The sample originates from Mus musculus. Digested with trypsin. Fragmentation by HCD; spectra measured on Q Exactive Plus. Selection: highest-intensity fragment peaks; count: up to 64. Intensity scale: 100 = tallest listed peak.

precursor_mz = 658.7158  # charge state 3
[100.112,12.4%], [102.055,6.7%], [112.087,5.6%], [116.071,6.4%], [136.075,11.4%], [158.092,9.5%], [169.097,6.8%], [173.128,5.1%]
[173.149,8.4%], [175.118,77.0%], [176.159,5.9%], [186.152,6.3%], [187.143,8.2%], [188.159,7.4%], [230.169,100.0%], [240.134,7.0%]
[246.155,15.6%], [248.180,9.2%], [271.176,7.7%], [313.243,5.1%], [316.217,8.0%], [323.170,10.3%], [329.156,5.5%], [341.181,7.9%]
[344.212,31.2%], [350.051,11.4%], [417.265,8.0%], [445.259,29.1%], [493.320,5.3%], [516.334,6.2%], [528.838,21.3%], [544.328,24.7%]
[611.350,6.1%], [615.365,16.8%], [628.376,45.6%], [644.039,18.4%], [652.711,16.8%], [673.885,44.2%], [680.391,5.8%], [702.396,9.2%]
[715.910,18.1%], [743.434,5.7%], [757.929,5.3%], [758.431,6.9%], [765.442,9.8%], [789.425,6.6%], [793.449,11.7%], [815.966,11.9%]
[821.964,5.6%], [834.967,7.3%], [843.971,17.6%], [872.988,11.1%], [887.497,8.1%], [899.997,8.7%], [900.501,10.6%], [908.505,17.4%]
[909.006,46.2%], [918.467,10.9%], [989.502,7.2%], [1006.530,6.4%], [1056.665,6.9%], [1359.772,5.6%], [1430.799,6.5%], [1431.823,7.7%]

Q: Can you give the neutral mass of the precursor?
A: 1973.126 Da, the result of (m/z minus 1.00728) times 3.

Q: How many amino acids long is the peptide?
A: 15 residues long.

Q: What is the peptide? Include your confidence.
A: (tmt)-NTVASSEAK(tmt)PAATIR (prob. 99%)

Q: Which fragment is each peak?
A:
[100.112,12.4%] ?, [102.055,6.7%] imm. E, [112.087,5.6%] imm. R-NH3, [116.071,6.4%] ?, [136.075,11.4%] ?, [158.092,9.5%] y1-NH3, [169.097,6.8%] int PA, [173.128,5.1%] ?
[173.149,8.4%] ?, [175.118,77.0%] y1, [176.159,5.9%] ?, [186.152,6.3%] ?, [187.143,8.2%] ?, [188.159,7.4%] ?, [230.169,100.0%] cleaved tag, [240.134,7.0%] int PAA
[246.155,15.6%] ?, [248.180,9.2%] ?, [271.176,7.7%] y2-NH3, [313.243,5.1%] ?, [316.217,8.0%] a1, [323.170,10.3%] ?, [329.156,5.5%] ?, [341.181,7.9%] int PAAT
[344.212,31.2%] b1, [350.051,11.4%] ?, [417.265,8.0%] a2, [445.259,29.1%] b2, [493.320,5.3%] y7²⁺, [516.334,6.2%] a3, [528.838,21.3%] y8²⁺, [544.328,24.7%] b3
[611.350,6.1%] y6-NH3, [615.365,16.8%] b4, [628.376,45.6%] y6, [644.039,18.4%] ?, [652.711,16.8%] prec-H2O³⁺, [673.885,44.2%] b9²⁺, [680.391,5.8%] y11²⁺, [702.396,9.2%] b5
[715.910,18.1%] y12²⁺, [743.434,5.7%] ?, [757.929,5.3%] b11²⁺, [758.431,6.9%] b11²⁺ iso1, [765.442,9.8%] y13²⁺, [789.425,6.6%] b6, [793.449,11.7%] b12²⁺, [815.966,11.9%] y14²⁺
[821.964,5.6%] ?, [834.967,7.3%] b13-H2O²⁺, [843.971,17.6%] b13²⁺, [872.988,11.1%] ?, [887.497,8.1%] ?, [899.997,8.7%] ?, [900.501,10.6%] ?, [908.505,17.4%] ?
[909.006,46.2%] ?, [918.467,10.9%] b7, [989.502,7.2%] b8, [1006.530,6.4%] ?, [1056.665,6.9%] y8, [1359.772,5.6%] y11, [1430.799,6.5%] y12, [1431.823,7.7%] ?

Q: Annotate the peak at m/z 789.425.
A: m/z 789.425: b6, the first 6 residues (NTVASS), charge 1+.

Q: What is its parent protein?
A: Nuclear factor related to kappa-B-binding protein (Nfrkb, Q6PIJ4), residues 1072 to 1086.

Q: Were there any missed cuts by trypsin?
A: None.